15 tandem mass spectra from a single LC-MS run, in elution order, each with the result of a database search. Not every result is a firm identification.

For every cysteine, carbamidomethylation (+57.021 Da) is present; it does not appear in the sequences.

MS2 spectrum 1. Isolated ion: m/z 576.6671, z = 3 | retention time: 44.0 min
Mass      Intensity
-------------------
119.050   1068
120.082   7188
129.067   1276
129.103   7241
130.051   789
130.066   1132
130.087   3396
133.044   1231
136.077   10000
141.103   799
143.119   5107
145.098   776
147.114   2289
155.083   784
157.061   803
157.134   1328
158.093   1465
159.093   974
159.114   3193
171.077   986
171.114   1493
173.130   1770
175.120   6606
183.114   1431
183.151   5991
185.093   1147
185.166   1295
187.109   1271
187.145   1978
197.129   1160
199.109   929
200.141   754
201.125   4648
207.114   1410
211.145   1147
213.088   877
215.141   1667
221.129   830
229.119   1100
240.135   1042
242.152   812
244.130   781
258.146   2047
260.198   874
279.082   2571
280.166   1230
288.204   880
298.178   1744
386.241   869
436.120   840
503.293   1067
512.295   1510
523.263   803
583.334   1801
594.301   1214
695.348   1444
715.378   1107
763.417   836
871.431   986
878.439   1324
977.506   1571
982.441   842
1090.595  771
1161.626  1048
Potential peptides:
- AVPLSVALVDYHSTKK | 90%
Residues whose order the peaks leave open: A1-V2, P3-V6, Y11-K15
What each peak is: 129.103 y1-18 | 130.087 y1-17 | 136.077 imm. Y | 143.119 a2 | 147.114 y1 | 171.114 b2 | 240.135 int(SVA-18) | 258.146 int(SVA) | 280.166 int(PLS-18) | 298.178 int(PLS) | 583.334 y5-17 | 763.417 y6 | 878.439 y7 | 977.506 y8 | 1090.595 y9 | 1161.626 y10

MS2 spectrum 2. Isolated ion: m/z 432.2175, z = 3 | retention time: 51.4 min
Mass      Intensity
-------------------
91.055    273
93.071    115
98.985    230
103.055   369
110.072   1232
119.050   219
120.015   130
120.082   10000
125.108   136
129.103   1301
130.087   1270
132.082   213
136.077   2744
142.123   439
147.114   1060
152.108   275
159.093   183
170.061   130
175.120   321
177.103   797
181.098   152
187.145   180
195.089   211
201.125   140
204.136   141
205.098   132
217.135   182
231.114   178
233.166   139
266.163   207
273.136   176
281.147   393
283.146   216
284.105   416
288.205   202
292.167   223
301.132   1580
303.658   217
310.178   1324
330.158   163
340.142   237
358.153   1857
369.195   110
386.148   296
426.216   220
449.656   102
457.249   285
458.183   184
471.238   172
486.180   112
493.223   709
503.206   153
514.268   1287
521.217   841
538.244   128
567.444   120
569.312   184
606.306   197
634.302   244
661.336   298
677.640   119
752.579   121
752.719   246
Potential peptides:
- YHGYIFGFYK | 99%
Residues whose order the peaks leave open: Y1-H2
What each peak is: 110.072 imm. H | 120.082 imm. F | 129.103 y1-18 | 130.087 y1-17 | 136.077 imm. Y | 147.114 y1 | 177.103 int(FG-28) | 195.089 int(HG) | 205.098 int(FG) | 273.136 a2 | 292.167 y2-18 | 301.132 b2 | 310.178 y2 | 330.158 a3 | 340.142 b3-18 | 358.153 b3 | 426.216 precursor-18^3 | 457.249 y3 | 471.238 int(HGYI) | 493.223 a4 | 503.206 b4-18 | 514.268 y4 | 521.217 b4 | 606.306 a5 | 634.302 b5 | 661.336 y5

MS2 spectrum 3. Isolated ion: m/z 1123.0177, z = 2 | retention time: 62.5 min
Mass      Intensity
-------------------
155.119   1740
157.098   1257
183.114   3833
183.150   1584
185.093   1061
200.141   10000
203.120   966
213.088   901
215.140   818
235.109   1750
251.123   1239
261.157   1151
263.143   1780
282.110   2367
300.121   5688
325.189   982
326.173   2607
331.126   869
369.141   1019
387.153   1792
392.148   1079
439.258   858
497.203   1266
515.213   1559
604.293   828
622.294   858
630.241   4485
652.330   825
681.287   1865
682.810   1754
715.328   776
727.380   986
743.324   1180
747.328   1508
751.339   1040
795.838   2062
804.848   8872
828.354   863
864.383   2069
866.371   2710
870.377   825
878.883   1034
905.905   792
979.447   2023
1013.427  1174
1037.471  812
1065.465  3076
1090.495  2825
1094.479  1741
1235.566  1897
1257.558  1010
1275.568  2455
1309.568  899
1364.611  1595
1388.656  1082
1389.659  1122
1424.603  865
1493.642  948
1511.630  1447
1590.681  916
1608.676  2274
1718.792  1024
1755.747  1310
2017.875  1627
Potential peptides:
- NLPSDSQDLGQHGLEEDFML | 90%
Residues whose order the peaks leave open: N1-L2, S4-D5, S6-D8, G10-Q11, H12-F18, M19-L20
What each peak is: 200.141 a2 | 263.143 y2 | 282.110 int(PSD-18) | 300.121 int(PSD) | 325.189 b3 | 331.126 int(DSQ) | 387.153 int(PSDS) | 392.148 int(EDF) | 515.213 int(PSDSQ) | 630.241 int(PSDSQD) | 1090.495 y9 | 1257.558 y11-18 | 1275.568 y11 | 1388.656 y12 | 1389.659 y12 isotope | 1718.792 y15 | 2017.875 y18

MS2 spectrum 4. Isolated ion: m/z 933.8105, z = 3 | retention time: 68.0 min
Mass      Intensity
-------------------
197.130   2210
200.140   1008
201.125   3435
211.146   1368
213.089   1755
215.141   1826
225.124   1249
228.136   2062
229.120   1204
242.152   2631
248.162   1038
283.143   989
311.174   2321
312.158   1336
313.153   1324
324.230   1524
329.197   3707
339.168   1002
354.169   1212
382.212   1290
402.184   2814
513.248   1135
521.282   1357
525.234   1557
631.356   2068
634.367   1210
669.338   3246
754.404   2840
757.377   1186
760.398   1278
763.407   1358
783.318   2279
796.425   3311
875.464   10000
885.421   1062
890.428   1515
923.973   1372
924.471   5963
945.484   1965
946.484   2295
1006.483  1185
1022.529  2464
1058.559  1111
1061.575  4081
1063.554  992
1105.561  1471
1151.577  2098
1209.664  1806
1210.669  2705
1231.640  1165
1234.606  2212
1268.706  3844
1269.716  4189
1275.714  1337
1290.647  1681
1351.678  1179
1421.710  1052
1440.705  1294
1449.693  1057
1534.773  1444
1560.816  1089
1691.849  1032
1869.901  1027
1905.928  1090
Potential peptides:
- IQCLPPSQDEEVQTIGQIELCLTK | 90%
Residues whose order the peaks leave open: I1-Q2, L4-Q8, D9-Q13, T14-I15, G16-I18, C21-L22, T23-K24
What each peak is: 225.124 b2-17 | 242.152 b2 | 248.162 y2 | 313.153 int(PSQ) | 382.212 y6^2 | 402.184 b3 | 521.282 y4 | 525.234 int(PPSQD) | 634.367 y5 | 763.407 y6 | 924.471 b8 | 1061.575 y9 | 1275.714 y11 | 1905.928 b17-18

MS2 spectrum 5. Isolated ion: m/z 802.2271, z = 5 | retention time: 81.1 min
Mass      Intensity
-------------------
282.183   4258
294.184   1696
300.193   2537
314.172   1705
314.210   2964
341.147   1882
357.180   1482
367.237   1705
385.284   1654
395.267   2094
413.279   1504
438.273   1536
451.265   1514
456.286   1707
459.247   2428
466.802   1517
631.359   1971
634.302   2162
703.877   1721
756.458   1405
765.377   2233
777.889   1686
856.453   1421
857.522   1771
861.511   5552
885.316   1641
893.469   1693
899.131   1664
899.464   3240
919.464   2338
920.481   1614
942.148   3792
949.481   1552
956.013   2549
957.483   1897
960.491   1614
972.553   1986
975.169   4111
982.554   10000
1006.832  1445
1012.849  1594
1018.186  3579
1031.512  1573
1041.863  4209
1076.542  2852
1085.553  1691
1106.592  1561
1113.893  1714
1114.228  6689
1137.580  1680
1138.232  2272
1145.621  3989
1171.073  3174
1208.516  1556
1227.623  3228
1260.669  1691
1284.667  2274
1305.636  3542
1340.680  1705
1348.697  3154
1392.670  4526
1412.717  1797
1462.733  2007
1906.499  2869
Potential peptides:
- IVSLLAASEAEVEQLLSERAPLTGHSCYPEALLHFR | 99%
Residues whose order the peaks leave open: I1-S3, L5-A6, S8-E9, S17-A20, P21-G24, P29-E30, A31-L33, H34-R36
What each peak is: 282.183 b3-18 | 300.193 b3 | 314.172 int(EAL) | 314.210 int(SLL) | 357.180 int(VEQ) | 385.284 a4 | 395.267 b4-18 | 413.279 b4 | 459.247 y3 | 756.458 y6 | 765.377 y12^2 | 856.453 y22^3 | 899.131 y23^3 | 899.464 y23^3 isotope | 942.148 y24^3 | 949.481 y16^2 | 975.169 y25^3 | 982.554 y8 | 1018.186 y26^3 | 1041.863 y27^3 | 1113.893 y29^3 | 1137.580 y30^3 | 1145.621 y9 | 1171.073 y20^2 | 1227.623 y21^2 | 1305.636 y10 | 1392.670 y11 | 1412.717 y24^2

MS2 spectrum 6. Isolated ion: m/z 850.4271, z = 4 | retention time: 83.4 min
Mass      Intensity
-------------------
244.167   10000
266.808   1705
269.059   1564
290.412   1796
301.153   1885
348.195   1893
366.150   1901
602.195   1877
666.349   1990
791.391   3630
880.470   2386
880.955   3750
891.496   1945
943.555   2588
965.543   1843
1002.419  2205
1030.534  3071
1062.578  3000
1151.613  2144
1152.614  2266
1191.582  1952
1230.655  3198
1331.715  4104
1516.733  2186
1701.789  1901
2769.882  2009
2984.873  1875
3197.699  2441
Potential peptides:
- TLMEDVENSFFLNVNSQVTTVCQALAKDPK | 60%
What each peak is: 244.167 y2 | 301.153 int(VNS) | 666.349 y12^2 | 880.470 y16^2 | 1002.419 b9-17 | 1030.534 y9 | 1230.655 y11 | 1331.715 y12

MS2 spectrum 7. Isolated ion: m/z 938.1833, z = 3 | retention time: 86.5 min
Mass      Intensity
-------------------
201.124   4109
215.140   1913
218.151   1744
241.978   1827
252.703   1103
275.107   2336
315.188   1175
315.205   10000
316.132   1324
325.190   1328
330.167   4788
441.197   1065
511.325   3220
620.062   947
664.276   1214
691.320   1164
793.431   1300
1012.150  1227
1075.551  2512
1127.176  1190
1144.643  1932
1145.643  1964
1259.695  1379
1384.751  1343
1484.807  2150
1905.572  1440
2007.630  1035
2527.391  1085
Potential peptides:
- TIDLEWVVSAITTGTISHTYIPVPAK | 90%
Residues whose order the peaks leave open: T1-I2, L4-I11, T13-I21, P22-V23, A25-K26
What each peak is: 201.124 y2-17 | 215.140 b2 | 218.151 y2 | 315.205 y3 | 316.132 int(EW) | 330.167 b3 | 511.325 y5 | 793.431 y15^2 | 1484.807 y14

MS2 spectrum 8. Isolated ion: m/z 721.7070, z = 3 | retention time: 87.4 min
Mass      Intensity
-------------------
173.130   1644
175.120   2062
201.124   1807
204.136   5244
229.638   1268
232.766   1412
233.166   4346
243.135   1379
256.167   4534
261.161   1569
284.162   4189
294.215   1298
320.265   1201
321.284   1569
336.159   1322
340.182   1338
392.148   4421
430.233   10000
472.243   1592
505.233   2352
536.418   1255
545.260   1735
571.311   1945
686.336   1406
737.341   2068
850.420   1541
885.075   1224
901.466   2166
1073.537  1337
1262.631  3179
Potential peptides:
- (+42.01)-AGILFEDIFDVKDIDPEGK | 90%
Residues whose order the peaks leave open: A1-I3, L4-I8, F9-V11, K12-I14, P16-E17, G18-K19
What each peak is: 204.136 y2 | 233.166 int(LF-28) | 256.167 a3 | 261.161 int(LF) | 284.162 b3 | 392.148 int(FED) | 430.233 y4 | 472.243 int(KDID) | 505.233 int(LFED) | 545.260 y5 | 901.466 b8 | 1262.631 b11

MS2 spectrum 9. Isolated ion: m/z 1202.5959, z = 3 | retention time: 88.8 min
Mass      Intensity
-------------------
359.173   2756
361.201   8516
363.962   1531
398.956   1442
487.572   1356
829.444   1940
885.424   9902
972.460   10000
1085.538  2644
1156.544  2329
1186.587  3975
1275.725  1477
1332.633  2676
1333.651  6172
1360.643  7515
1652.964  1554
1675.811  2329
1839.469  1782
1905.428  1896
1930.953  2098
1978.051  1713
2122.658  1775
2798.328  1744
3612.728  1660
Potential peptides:
- AQLLCSRPDDGFPFNVLQDVFTLSPSPQDWR | 90%
Residues whose order the peaks leave open: A1-R7, P8-D10, G11-F12, P13-L17, Q18-V20, P25-D29, W30-R31
What each peak is: 359.173 int(PFN) | 361.201 y2 | 829.444 b7 | 885.424 y7 | 972.460 y8 | 1085.538 y9 | 1156.544 b10 | 1186.587 y10 | 1332.633 a12 | 1333.651 y11 | 1360.643 b12 | 1675.811 y14 | 1930.953 b17

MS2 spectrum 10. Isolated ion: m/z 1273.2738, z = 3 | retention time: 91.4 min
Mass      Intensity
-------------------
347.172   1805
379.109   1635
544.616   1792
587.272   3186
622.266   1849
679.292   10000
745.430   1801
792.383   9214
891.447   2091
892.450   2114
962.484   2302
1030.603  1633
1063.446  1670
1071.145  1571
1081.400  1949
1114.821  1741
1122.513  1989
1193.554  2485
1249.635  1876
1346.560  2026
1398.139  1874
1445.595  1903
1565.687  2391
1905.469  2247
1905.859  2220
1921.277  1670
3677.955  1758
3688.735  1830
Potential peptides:
- QSELEPVVSLVDVLEEDEELENEACAVLGGSDSEK | 90%
Residues whose order the peaks leave open: Q1-E5, P6-L20, E21-E23, G30-K35
What each peak is: 587.272 b5 | 622.266 y6 | 679.292 y7 | 792.383 y8 | 891.447 y9 | 892.450 y9 isotope | 962.484 y10 | 1122.513 y11 | 1193.554 y12 | 1565.687 y15

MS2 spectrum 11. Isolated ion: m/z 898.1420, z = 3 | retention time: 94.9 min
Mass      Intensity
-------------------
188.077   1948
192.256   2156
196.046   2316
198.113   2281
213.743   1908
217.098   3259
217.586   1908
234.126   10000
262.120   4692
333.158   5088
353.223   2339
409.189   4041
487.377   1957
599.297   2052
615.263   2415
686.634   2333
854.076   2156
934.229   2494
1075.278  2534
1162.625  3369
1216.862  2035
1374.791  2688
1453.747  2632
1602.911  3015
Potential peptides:
- NFFNAFYSVVELVEKDGSVSSLLK | 60%
What each peak is: 234.126 a2 | 262.120 b2 | 333.158 int(FNA) | 409.189 b3 | 1374.791 y13 | 1602.911 y15

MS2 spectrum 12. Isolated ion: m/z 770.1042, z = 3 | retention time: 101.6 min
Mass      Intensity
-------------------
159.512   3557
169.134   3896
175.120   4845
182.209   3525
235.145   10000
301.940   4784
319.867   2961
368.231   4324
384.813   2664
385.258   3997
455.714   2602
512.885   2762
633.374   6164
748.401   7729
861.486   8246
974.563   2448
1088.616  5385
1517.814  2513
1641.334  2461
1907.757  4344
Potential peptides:
- YVSLVMPVALFNLIDTFPLR | 90%
Residues whose order the peaks leave open: Y1-F11, T16-F17, P18-L19
What each peak is: 175.120 y1 | 235.145 a2 | 368.231 y3-17 | 385.258 y3 | 633.374 y5 | 748.401 y6 | 861.486 y7 | 974.563 y8 | 1088.616 y9

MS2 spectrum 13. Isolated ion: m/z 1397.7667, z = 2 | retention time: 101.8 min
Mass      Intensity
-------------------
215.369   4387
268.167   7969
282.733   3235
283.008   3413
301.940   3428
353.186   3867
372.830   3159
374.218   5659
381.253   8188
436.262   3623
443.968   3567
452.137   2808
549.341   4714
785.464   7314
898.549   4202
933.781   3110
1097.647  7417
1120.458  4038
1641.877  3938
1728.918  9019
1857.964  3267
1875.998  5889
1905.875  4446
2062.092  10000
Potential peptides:
- (+42.01)-AAPAPGLISVFSSSQELGAALAQLVAQR | 90%
Residues whose order the peaks leave open: A1-A4, P5-I8, S9-V10, S13-L17, G18-A20, A22-V25, A26-R28
What each peak is: 268.167 int(PGL) | 353.186 b4 | 374.218 y3 | 381.253 int(PGLI) | 549.341 int(PAPGLI) | 785.464 y7 | 898.549 y8 | 1097.647 y11 | 1641.877 y16 | 1728.918 y17 | 1857.964 y18-18 | 1875.998 y18 | 2062.092 y20

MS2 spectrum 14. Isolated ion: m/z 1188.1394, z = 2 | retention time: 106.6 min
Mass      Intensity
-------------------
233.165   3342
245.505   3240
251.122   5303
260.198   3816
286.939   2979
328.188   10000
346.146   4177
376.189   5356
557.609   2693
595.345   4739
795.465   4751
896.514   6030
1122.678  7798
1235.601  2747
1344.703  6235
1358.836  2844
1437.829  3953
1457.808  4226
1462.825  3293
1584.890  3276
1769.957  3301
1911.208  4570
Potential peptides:
- VDLFMGQFSEVLLTSISTFIK | 90%
Residues whose order the peaks leave open: V1-L3, F4-M5, G6-Q7, S9-V11, S15-I16, S17-F19, I20-K21
What each peak is: 260.198 y2 | 328.188 b3 | 376.189 int(DLF) | 595.345 y5 | 795.465 y7 | 896.514 y8 | 1122.678 y10 | 1437.829 y13 | 1584.890 y14 | 1769.957 y16

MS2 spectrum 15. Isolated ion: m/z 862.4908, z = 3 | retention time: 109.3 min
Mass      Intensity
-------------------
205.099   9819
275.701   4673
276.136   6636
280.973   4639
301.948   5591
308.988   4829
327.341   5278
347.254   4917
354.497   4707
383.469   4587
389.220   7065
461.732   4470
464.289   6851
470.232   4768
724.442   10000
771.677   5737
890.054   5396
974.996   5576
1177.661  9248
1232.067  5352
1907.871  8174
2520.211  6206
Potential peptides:
- GFALLFYLEQLLGGPEIFLGFLK | 90%
Residues whose order the peaks leave open: G1-F2, L5-L12, G13-I17, F18-L19, G20-K23
What each peak is: 205.099 b2 | 276.136 b3 | 389.220 b4 | 464.289 y4 | 724.442 y6 | 1177.661 y11

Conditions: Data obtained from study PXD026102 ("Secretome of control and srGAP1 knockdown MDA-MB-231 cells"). The sample was obtained from Homo sapiens. Sample details: strain: MDA-MB-231; material: conditioned medium (secretome); health: breast cancer; time: 48 h conditioning. For digestion, trypsin was used. Measured on Q Exactive HF.